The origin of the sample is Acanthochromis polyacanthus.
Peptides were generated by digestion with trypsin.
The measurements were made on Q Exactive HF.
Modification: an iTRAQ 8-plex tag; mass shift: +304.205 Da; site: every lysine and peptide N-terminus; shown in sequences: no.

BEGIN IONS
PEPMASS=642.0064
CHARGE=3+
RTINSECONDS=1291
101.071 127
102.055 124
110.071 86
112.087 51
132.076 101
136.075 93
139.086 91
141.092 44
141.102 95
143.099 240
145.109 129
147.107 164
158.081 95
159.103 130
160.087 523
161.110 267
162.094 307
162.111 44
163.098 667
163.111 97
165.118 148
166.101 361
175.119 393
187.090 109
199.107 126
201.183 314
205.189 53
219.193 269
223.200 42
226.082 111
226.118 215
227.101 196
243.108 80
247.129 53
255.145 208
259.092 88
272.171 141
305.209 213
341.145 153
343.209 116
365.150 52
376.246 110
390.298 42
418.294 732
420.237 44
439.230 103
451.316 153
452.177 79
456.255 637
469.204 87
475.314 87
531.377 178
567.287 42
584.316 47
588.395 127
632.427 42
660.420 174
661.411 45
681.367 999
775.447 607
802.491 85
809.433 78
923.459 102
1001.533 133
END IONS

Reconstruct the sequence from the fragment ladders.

The precursor at m/z 642.0064, charge 3+, has a neutral mass of 1922.997 Da.

y ladder, read from the C-terminal end, beginning with water plus a proton (19.018):
y1 175.119: +156.101 = R
y2 272.171: +97.052 = P
y4 456.255: +184.084 = a gap that may be P + S (this step gives no order)
y5 584.316: +128.061 = Q
y6 681.367: +97.051 = P
y7 809.433: +128.066 = Q
y8 923.459: +114.026 = N
From the final y ion to the full peptide (MH+): 1000.55 = residues not identified by this step

Start at 1.007 (a proton) and follow the b series from the N-terminus:
b1 418.294: +417.287 = L/I with the terminal +304.21
b2 531.377: +113.083 = L/I
b3 660.420: +129.043 = E
b4 775.447: +115.027 = D
b6 1001.533: +226.086 = a gap that may be E + P (this step gives no order)

That gives LLED<226.086>NQPQ<184.084>PR; these steps do not settle the rest. Leu and Ile weigh the same, so both are written L.

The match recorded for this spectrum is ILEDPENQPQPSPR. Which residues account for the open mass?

The gap of 226.086 is PE, calculated 226.095.
The gap of 184.084 is PS, calculated 184.085.
The peptide's calculated mass is 1923.000 Da.

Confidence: 99%
Marked peaks: y1 at 175.119, y2 at 272.171, y4 at 456.255, y5 at 584.316, y6 at 681.367, y7 at 809.433, y8 at 923.459, b1 at 418.294, b2 at 531.377, b3 at 660.420, b4 at 775.447, b6 at 1001.533, y2-NH3 at 255.145, y4-NH3 at 439.230, y5-NH3 at 567.287, a1 at 390.298, a3 at 632.427, int(PEN) at 341.145, int(PENQ) at 469.204, immonium Q at 101.071, immonium E at 102.055, immonium R-NH3 at 112.087, tag ion at 305.209